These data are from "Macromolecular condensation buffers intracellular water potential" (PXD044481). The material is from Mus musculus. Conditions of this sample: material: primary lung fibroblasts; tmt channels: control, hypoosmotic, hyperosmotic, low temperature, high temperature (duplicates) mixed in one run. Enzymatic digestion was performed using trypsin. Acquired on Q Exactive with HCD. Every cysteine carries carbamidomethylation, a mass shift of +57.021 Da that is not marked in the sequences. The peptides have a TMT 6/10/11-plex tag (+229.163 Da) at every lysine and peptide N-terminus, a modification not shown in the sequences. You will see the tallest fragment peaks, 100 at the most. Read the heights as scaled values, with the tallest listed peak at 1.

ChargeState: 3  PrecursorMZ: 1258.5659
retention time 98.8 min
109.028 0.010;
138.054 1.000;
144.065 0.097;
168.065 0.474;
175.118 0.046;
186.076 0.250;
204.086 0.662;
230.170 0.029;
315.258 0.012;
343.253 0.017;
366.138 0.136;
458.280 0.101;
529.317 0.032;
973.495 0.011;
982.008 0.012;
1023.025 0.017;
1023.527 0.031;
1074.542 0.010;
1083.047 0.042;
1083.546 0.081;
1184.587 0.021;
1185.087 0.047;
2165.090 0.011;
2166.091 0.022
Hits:
  LDAPTNLQFVNETDR carrying about 1810 Da of N-glycan of unsettled composition, taking the precursor as the M+2 isotope peak (high, 90%)
Measured neutral mass: 3772.676 Da
What each peak is:
175.12  y1
343.25  b1
458.28  b2
529.32  b3
315.26  a1
138.05  HexNAc fragment oxonium
144.07  HexNAc fragment oxonium
168.07  HexNAc-2H2O oxonium
186.08  HexNAc-H2O oxonium
204.09  HexNAc oxonium
366.14  HexHexNAc oxonium
1083.05  Y1^2
1184.59  Y2^2
2165.09  Y1
230.17  tag ion
1083.55  Y1^2 M+1
1185.09  Y2^2 M+1
2166.09  Y1 M+1